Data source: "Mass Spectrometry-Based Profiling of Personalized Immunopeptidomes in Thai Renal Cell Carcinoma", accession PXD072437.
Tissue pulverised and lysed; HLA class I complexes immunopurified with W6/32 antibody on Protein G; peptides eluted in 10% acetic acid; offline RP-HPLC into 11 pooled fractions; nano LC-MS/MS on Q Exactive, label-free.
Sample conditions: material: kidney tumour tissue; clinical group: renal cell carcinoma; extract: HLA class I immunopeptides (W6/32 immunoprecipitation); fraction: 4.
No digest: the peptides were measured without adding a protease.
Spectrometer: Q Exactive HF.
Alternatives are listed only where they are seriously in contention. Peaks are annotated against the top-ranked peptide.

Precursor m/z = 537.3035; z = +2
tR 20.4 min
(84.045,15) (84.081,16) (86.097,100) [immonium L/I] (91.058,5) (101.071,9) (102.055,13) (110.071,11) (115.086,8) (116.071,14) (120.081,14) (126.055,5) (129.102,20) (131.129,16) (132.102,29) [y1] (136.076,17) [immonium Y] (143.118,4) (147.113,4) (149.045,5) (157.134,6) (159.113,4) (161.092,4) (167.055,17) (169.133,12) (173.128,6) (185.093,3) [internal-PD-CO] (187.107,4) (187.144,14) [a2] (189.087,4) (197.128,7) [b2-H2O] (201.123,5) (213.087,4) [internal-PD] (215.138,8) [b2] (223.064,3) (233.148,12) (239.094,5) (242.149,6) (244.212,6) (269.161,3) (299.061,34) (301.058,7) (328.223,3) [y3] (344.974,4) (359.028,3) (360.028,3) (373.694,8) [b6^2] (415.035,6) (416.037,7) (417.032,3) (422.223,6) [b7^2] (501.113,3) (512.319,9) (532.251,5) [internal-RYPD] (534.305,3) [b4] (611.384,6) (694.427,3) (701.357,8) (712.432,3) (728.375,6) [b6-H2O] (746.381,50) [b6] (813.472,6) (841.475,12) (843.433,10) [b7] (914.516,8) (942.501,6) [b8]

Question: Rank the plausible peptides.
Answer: TIRYPDPVI, 0.95